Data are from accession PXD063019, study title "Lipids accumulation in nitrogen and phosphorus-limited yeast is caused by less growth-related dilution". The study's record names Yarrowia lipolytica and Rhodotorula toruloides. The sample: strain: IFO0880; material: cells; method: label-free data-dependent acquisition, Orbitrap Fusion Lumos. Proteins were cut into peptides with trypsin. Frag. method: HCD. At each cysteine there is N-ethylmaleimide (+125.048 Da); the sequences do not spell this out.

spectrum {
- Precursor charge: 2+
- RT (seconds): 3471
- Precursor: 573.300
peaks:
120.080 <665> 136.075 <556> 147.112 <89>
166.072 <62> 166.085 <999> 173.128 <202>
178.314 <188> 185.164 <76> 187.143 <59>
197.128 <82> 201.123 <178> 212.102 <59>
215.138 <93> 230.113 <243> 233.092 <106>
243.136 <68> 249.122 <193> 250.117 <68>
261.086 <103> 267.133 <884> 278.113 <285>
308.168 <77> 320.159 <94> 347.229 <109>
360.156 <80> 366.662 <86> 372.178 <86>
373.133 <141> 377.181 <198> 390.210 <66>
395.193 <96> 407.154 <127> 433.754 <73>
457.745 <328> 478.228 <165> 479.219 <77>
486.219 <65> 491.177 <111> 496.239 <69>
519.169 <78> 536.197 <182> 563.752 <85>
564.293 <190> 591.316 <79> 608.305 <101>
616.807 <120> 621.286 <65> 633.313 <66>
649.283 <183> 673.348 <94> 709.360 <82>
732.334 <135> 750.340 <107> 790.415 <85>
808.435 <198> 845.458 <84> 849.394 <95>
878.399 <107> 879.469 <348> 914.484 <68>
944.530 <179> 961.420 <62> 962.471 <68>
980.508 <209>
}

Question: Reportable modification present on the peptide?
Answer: Nope.

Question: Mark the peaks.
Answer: 120.080: imm. F; 166.085: y1; 173.128: int. VT-CO; 201.123: int. VT; 249.122: y2-H2O; 267.133: y2; 308.168: int. LGH; 320.159: y3-H2O; 564.293: p-H2O²⁺; 608.305: b7; 709.360: b8; 790.415: b9-H2O; 808.435: b9; 879.469: b10; 944.530: y9; 980.508: b11

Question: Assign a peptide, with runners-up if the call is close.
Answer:
* GSGLGHVTVATF - very strong